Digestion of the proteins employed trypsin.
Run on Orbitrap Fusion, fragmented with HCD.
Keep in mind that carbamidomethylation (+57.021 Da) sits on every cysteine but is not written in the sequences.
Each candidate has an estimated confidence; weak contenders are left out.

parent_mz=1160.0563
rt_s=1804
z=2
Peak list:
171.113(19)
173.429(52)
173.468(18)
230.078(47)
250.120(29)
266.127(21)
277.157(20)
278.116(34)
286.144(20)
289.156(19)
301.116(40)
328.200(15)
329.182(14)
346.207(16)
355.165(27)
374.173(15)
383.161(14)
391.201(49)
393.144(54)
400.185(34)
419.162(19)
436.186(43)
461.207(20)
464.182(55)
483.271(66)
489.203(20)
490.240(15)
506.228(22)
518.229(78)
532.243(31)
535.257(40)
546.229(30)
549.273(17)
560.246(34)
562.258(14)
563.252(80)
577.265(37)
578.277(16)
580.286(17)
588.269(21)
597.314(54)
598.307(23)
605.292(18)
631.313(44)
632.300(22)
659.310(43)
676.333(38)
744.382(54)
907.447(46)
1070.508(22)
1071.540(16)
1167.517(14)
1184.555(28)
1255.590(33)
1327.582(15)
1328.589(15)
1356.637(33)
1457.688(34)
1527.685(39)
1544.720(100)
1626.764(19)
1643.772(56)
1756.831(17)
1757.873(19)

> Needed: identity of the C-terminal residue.
Lysine, K.

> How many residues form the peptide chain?
Length: 20 residues.

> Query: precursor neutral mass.
Using (m/z − 1.00728) × 2, the mass is 2318.098 Da.

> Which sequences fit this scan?
VADNYLVSTTANYYFNHQAK
Posterior probability: 0.99
Other candidates: none in contention

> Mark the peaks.
171.113 = b2, 230.078 = internal DN, 250.120 = internal NY-CO, 266.127 = internal HQ, 277.157 = internal YL, 278.116 = internal NY, 286.144 = b3, 301.116 = internal ADN, 328.200 = y3-H2O, 329.182 = y3-NH3, 346.207 = y3, 383.161 = b4-NH3, 391.201 = internal NYL, 393.144 = internal DNY, 400.185 = b4, 464.182 = internal ADNY, 483.271 = y4, 506.228 = internal DNYL, 535.257 = a5, 546.229 = b5-NH3, 563.252 = b5, 580.286 = y5-NH3, 597.314 = y5, 659.310 = b6-NH3, 676.333 = b6, 744.382 = y6, 907.447 = y7, 1070.508 = y8, 1167.517 = y9-NH3, 1184.555 = y9, 1255.590 = y10, 1356.637 = y11, 1457.688 = y12, 1527.685 = y13-NH3, 1544.720 = y13, 1626.764 = y14-NH3, 1643.772 = y14

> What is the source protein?
Outer membrane protein transport protein, Ompp1/FadL/TodX family (HMPREF0397_0080, D5RA45), residues 343 to 362.

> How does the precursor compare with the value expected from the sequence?
Since the calculated m/z is 1160.0557, the error works out to +0.6 ppm.

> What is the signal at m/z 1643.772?
m/z 1643.772 corresponds to y14, i.e. the last 14 residues (VSTTANYYFNHQAK), charge 1+.